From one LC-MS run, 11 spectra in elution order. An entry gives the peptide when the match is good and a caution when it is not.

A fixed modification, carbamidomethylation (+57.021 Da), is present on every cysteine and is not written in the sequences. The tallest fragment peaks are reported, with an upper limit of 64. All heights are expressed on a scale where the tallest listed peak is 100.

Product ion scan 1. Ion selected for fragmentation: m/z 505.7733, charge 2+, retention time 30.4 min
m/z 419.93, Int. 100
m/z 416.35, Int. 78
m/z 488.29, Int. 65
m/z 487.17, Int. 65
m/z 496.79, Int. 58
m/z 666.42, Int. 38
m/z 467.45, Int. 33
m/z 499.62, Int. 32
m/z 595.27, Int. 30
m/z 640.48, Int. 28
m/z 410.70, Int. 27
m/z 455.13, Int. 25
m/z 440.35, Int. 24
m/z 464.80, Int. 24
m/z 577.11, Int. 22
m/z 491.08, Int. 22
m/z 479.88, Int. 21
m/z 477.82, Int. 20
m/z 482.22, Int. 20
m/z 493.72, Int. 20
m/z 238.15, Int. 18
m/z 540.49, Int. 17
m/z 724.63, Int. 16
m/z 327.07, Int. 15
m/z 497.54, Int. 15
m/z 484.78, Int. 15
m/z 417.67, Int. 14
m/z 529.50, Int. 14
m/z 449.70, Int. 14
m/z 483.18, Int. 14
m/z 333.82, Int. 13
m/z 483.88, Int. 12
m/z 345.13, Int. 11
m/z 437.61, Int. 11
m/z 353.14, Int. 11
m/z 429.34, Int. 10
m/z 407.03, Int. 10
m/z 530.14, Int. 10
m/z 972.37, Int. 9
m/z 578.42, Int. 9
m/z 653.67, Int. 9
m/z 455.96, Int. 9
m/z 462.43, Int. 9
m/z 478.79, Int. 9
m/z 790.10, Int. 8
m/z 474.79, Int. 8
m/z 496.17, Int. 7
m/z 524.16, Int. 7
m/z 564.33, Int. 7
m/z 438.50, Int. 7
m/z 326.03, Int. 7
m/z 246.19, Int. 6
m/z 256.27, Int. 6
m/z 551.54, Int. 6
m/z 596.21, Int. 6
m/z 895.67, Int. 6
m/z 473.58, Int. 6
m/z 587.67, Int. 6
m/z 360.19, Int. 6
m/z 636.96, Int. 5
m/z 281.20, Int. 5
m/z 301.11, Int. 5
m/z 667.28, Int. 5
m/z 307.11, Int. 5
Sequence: TATAHLPGSR (prob. 99%)
What each peak is:
y8^2 419.93
y4 416.35
prec-18^2 496.79
y6 666.42
b6 595.27
b5 482.22
b4-18 327.07
y5 529.50
y6^2 333.82
b4 345.13
a3 246.19
b6 iso1 596.21
y3-18 301.11
y6 iso1 667.28

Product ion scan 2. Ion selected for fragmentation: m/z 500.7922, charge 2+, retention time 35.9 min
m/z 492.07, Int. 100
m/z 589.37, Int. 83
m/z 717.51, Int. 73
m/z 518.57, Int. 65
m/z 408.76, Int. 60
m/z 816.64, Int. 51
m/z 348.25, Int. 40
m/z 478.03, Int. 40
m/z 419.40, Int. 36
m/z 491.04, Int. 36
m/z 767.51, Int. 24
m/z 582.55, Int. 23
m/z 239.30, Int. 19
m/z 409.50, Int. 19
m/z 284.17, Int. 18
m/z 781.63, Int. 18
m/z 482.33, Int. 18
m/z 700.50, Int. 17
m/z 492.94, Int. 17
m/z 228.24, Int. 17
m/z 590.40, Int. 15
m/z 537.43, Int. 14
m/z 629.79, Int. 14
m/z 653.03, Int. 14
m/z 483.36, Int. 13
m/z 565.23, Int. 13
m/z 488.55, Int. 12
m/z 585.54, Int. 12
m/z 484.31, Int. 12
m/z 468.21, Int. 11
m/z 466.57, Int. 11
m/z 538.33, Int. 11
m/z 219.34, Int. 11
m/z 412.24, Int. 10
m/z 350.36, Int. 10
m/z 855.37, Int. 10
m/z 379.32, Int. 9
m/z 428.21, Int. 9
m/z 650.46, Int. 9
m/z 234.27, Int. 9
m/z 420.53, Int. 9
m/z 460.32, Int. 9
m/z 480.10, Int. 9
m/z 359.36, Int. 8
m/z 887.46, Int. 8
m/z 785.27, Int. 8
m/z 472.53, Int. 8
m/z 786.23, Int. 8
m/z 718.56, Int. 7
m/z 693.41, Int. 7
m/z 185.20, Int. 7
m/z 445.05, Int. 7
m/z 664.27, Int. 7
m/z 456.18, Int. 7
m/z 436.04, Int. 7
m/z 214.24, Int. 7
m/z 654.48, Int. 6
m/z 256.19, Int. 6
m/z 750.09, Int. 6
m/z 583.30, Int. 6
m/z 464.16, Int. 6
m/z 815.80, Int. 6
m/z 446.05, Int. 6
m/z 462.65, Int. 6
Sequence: LAVQAVANSK (prob. 99%)
What each peak is:
prec-18^2 492.07
y6 589.37
y7 717.51
y5 518.57
y8^2 408.76
y8 816.64
y3 348.25
y4 419.40
b8 767.51
b6 582.55
b3 284.17
y6 iso1 590.40
b4 412.24
y2 234.27
y4 iso1 420.53
y7^2 359.36
y9 887.46
y7 iso1 718.56
b2 185.20
a3 256.19

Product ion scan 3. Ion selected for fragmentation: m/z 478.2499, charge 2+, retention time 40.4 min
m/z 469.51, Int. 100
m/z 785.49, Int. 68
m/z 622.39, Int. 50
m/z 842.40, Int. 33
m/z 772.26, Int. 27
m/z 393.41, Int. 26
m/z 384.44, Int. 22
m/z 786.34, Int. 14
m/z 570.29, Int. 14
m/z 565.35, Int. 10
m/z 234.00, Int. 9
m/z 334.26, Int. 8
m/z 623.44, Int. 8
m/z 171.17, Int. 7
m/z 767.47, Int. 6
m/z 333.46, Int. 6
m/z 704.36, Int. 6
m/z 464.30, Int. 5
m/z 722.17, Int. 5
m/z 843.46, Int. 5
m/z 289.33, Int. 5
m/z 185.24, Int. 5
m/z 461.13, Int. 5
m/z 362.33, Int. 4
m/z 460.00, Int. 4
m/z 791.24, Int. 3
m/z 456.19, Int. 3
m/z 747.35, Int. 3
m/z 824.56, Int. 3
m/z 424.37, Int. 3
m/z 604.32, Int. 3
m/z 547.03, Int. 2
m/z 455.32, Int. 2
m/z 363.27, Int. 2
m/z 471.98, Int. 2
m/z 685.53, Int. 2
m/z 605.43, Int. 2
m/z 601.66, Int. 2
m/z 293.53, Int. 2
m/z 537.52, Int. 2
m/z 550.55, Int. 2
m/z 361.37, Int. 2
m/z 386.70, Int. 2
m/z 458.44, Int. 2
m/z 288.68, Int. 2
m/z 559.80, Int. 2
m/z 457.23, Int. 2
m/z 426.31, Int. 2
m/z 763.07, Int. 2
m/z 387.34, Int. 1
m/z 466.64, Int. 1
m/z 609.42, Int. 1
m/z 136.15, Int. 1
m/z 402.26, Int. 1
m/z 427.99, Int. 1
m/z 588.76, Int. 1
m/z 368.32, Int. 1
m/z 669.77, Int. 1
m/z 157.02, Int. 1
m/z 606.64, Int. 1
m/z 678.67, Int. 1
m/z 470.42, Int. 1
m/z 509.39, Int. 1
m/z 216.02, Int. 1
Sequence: LGYGTMVSK (prob. 99%)
What each peak is:
prec-18^2 469.51
y7 785.49
y6 622.39
y8 842.40
y7^2 393.41
y7-18^2 384.44
y7 iso1 786.34
y5 565.35
y2 234.00
b3 334.26
b2 171.17
y7-18 767.47
y3 333.46
b7-18 704.36
y8 iso1 843.46
y8-18 824.56
y6-18 604.32

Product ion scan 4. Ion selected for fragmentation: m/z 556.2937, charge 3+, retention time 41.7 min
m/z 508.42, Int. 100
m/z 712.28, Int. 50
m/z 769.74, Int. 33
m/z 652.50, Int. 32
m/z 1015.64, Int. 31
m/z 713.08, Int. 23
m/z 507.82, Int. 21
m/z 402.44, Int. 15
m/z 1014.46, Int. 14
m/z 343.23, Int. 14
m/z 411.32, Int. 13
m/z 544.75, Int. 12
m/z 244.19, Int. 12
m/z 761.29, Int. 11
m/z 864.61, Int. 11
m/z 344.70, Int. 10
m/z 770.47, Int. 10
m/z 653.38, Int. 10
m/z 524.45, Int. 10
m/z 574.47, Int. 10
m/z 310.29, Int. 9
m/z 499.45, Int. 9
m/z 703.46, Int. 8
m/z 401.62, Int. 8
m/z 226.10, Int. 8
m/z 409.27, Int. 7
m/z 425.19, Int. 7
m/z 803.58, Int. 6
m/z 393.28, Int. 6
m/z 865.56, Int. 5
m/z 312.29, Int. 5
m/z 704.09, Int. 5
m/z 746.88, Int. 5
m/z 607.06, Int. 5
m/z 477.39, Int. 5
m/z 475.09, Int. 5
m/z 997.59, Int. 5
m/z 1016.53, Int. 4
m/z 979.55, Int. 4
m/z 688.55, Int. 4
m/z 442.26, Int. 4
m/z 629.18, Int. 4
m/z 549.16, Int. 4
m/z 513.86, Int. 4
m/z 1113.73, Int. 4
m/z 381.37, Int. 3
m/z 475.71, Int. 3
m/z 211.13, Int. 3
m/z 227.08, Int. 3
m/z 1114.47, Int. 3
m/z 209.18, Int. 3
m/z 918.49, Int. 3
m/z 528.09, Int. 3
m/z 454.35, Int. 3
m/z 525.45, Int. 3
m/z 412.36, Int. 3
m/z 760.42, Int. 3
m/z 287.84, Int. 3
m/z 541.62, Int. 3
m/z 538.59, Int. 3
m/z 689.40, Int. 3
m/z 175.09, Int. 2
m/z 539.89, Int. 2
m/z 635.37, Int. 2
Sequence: KDPIVVPDN(deam)NYVHR (prob. 85%); alternatively KDPIVVPDNN(deam)YVHR (prob. 5%)
What each peak is for the leading candidate:
y8^2 508.42
y12^2 712.28
y13^2 769.74
b6 652.50
y8 1015.64
y6^2 402.44
y3 411.32
b2 244.19
b8 864.61
y5^2 344.70
b6 iso1 653.38
y4 574.47
y8-18^2 499.45
y12-18^2 703.46
y6 803.58
b8 iso1 865.56
y2 312.29
b13^2 746.88
y8-18 997.59
y8 iso1 1016.53
b9 979.55
y5 688.55
y7 918.49
b4 454.35
y3 iso1 412.36
y4^2 287.84

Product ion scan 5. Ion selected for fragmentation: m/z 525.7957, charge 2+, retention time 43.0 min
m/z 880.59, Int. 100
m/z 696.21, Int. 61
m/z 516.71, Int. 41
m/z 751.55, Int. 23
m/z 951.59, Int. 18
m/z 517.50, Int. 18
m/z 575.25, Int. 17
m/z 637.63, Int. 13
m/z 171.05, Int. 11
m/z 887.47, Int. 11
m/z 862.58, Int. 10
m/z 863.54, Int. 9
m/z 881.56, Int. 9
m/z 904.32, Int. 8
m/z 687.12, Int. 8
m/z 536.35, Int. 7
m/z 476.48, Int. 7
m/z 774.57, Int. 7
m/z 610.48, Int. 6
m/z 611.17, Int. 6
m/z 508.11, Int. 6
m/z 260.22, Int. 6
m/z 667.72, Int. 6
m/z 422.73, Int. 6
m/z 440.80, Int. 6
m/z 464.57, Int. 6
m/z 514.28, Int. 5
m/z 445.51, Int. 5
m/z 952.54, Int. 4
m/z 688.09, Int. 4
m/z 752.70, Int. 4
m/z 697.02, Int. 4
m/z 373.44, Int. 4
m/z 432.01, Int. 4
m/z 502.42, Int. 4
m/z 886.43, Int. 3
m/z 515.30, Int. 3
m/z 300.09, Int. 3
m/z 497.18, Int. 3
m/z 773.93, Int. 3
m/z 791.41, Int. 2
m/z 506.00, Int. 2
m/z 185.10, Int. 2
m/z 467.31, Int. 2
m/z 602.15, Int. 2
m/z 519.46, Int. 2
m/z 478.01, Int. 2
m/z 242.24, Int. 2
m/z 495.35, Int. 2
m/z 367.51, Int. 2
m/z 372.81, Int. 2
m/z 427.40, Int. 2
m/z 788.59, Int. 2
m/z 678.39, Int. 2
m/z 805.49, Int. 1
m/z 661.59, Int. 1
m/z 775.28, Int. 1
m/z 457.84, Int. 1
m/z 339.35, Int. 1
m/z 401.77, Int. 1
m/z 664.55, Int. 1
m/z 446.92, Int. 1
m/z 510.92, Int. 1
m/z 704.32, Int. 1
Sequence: VAENTYLLK (prob. 99%)
What each peak is:
y7 880.59
prec-18^2 516.71
y6 751.55
y8 951.59
y5 637.63
b2 171.05
b8-17 887.47
y7-18 862.58
y7 iso1 881.56
b8 904.32
y4 536.35
y8^2 476.48
y2 260.22
y7^2 440.80
y8 iso1 952.54
y6 iso1 752.70
y3 373.44
b8-18 886.43
b3 300.09
b5-18 497.18
b7 791.41

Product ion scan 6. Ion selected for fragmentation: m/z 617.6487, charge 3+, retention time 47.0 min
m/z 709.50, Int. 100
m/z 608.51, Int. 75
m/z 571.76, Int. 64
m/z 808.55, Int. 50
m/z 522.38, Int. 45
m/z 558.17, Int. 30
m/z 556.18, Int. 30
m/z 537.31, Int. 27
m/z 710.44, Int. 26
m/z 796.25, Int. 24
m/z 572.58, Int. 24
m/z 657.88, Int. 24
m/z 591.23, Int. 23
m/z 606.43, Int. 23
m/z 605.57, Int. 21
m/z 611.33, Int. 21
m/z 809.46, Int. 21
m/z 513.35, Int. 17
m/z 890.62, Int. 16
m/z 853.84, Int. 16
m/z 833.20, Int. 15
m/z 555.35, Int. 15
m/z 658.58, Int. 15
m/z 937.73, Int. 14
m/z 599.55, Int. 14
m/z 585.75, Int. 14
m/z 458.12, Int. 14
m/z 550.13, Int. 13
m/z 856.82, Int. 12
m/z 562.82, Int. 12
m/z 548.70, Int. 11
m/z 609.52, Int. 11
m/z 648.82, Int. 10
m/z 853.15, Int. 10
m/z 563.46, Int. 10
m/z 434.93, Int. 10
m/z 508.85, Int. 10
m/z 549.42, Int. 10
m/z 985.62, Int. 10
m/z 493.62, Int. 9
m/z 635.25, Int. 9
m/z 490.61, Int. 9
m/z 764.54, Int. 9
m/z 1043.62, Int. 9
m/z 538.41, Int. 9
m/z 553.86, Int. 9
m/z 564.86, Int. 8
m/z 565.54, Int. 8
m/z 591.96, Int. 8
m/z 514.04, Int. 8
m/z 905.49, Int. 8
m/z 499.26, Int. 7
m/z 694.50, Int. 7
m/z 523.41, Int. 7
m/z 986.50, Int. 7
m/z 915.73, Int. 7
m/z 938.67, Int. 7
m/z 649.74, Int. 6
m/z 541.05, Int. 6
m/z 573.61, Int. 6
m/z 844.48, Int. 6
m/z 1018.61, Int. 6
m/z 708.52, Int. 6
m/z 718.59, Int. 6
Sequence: ADHKIEGYQ(deam)VTAYLNK (prob. 80%)
What each peak is:
y6 709.50
y5 608.51
b10^2 571.76
y7 808.55
b9^2 522.38
y4 537.31
y6 iso1 710.44
b14^2 796.25
b12^2 657.88
y7 iso1 809.46
y15^2 890.62
y14^2 833.20
y8 937.73
b8^2 458.12
y5 iso1 609.52
b15^2 853.15
y13^2 764.54
b9 1043.62
y4 iso1 538.41
b5 565.54
b6 694.50
y8 iso1 938.67

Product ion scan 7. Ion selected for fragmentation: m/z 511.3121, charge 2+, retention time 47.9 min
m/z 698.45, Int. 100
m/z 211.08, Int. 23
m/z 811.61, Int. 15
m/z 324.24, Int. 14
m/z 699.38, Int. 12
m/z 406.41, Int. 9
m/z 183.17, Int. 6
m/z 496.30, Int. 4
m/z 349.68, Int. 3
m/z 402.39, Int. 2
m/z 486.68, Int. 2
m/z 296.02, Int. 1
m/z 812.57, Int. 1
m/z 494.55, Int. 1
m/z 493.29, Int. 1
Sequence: PLIPAQGVAR (prob. 85%)
What each peak is:
y7 698.45
b2 211.08
y8 811.61
b3 324.24
y7 iso1 699.38
y8^2 406.41
a2 183.17
y7^2 349.68
y4 402.39
y8 iso1 812.57

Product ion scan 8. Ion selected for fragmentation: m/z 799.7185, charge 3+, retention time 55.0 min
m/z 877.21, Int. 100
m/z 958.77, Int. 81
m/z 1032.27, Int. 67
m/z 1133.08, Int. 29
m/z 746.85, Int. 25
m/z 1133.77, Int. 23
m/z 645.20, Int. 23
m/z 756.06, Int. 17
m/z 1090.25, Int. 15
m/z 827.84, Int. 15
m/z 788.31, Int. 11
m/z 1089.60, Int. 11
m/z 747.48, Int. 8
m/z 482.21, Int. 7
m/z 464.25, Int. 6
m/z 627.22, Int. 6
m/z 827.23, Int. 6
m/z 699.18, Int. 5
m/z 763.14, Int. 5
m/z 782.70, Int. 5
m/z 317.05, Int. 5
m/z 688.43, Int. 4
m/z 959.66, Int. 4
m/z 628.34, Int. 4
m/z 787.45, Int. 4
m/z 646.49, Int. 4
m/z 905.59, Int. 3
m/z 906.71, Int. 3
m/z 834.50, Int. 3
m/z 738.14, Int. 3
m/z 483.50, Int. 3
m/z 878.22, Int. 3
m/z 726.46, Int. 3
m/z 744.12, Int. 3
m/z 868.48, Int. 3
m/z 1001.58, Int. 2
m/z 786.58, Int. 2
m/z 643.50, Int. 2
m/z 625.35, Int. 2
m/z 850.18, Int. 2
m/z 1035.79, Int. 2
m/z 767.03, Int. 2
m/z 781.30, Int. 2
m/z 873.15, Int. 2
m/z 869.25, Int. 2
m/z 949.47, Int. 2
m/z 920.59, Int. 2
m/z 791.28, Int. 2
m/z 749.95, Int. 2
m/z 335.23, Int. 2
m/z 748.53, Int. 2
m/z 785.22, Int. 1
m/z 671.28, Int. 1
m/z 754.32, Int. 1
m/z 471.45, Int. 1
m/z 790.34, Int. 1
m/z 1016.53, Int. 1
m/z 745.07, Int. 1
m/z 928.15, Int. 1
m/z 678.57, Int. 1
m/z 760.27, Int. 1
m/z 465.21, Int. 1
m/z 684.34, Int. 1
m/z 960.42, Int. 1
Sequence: KGEGVSLYAPSHGLQEVYFDSN (prob. 99%)
What each peak is:
b17^2 877.21
b18^2 958.77
b19^2 1032.27
b21^2 1133.08
y13^2 746.85
y5 645.20
b21^3 756.06
b16^2 827.84
b11 or b20^2 1089.60
y4 482.21
y4-18 464.25
y5-18 627.22
b15^2 763.14
y3-18 317.05
b9 905.59
b8 834.50
y8 1001.58
y4-18 iso1 465.21

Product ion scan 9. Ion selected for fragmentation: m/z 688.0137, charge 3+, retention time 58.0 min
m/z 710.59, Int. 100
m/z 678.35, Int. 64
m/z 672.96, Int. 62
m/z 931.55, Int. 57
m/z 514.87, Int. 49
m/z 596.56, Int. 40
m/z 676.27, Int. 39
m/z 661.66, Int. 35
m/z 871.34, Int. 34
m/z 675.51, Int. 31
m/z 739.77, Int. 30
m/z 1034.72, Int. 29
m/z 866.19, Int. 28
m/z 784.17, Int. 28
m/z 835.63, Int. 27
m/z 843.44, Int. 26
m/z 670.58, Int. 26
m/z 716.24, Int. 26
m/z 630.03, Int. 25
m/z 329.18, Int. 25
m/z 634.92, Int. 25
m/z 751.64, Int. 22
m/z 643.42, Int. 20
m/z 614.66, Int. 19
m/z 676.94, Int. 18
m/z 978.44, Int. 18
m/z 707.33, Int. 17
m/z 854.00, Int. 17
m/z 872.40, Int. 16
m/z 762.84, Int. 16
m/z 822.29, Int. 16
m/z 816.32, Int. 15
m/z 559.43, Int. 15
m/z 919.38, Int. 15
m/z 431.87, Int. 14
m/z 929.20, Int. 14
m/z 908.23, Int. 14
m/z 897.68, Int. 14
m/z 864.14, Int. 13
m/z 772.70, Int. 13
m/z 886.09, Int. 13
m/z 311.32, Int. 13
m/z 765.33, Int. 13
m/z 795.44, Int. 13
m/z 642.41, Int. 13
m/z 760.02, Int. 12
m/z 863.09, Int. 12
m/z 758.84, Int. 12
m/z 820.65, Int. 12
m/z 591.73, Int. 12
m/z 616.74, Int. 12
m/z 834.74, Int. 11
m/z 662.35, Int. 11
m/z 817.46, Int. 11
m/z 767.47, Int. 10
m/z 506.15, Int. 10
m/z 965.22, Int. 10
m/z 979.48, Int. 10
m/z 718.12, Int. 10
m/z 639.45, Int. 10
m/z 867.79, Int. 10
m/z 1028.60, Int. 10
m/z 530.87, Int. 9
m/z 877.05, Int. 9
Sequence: ISDIDVDLYPEDNDVIVK (prob. 60%)
What each peak is:
y12^2 710.59
y8 931.55
y9^2 514.87
y10^2 596.56
b8 871.34
b9 1034.72
b6 643.42
b8 iso1 872.40
y13^2 760.02
y9 1028.60

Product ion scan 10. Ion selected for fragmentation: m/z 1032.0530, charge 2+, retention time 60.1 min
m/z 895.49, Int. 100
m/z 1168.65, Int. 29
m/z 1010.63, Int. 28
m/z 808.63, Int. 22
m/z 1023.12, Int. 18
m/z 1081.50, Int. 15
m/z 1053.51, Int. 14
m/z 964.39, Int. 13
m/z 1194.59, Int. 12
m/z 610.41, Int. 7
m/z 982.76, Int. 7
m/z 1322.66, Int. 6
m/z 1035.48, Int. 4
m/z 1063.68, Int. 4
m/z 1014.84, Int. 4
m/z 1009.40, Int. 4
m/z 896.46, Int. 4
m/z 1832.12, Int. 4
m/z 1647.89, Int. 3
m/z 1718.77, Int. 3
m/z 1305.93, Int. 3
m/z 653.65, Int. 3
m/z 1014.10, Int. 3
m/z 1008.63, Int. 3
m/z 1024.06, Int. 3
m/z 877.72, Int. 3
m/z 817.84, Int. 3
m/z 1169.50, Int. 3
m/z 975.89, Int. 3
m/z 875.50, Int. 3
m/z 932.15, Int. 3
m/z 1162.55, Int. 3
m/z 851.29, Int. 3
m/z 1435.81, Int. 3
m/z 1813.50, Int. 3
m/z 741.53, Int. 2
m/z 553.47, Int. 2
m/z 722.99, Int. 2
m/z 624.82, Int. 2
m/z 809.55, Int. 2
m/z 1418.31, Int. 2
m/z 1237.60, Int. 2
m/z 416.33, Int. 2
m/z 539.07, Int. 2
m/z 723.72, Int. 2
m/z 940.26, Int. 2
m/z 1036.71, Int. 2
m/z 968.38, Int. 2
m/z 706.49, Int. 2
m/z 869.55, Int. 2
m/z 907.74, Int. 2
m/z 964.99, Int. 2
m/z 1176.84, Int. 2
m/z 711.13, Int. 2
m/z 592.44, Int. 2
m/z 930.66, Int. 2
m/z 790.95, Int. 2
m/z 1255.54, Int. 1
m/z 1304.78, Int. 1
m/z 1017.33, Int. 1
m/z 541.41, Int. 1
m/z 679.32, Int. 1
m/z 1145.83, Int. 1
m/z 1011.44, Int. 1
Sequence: SIIDQALQLAN(deam)SPSAHALGR (prob. 99%)
What each peak is:
y9 895.49
b11 1168.65
y10 1010.63
y8 808.63
prec-18^2 1023.12
y11 1081.50
b10 1053.51
b9-18 964.39
y12 1194.59
b6-18 610.41
b9 982.76
y13 1322.66
b10-18 1035.48
y11-18 1063.68
y9 iso1 896.46
b18 1832.12
b16 1647.89
b17 1718.77
b11 iso1 1169.50
y17^2 875.50
y18^2 932.15
y14 1435.81
b7 741.53
y5 553.47
y8 iso1 809.55
y4 416.33
y10 iso1 1011.44

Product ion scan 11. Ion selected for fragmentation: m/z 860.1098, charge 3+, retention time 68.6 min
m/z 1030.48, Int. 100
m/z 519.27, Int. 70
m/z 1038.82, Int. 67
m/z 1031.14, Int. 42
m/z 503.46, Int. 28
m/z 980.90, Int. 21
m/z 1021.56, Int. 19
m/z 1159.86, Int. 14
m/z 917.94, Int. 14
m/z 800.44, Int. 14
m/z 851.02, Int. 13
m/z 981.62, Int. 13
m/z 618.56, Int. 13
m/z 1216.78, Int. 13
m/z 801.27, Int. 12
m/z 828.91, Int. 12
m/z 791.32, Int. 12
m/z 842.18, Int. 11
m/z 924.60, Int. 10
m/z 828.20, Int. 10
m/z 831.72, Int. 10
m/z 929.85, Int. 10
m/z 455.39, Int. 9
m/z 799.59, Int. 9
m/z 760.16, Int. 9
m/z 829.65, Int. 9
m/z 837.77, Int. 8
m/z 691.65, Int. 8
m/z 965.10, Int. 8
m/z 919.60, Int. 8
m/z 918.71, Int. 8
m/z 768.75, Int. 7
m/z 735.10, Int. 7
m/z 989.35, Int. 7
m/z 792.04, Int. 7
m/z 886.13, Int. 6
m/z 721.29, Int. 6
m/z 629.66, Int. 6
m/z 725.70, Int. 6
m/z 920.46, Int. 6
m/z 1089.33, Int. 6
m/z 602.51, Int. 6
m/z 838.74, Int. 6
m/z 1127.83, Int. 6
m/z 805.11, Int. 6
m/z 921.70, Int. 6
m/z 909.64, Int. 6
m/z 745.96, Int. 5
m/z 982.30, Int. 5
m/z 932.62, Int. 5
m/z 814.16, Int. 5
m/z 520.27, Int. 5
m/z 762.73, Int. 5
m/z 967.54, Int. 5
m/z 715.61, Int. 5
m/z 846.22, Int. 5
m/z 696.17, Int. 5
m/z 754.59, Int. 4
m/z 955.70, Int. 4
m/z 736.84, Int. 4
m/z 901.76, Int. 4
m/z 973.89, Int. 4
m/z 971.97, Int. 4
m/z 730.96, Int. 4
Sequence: IMSEFIPGHIPYYLADLVPM(ox)QK (prob. 65%)
What each peak is:
y9 or b18^2 1030.48
y4 519.27
b17^2 980.90
b18-18^2 1021.56
b7-18 800.44
y5 618.56
b21^2 1216.78
b16^2 924.60
b14^2 831.72
y16^2 929.85
y4 iso1 520.27

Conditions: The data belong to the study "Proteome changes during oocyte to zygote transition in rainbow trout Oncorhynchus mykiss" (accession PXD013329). Biological source: Oncorhynchus mykiss. Sample details: material: egg; extract: 1% SDS lysate, in-gel trypsin digest. The proteins underwent trypsin digestion. Acquired on LTQ Orbitrap Elite with CID. Low-resolution MS/MS; allow 0.5 m/z on fragment masses.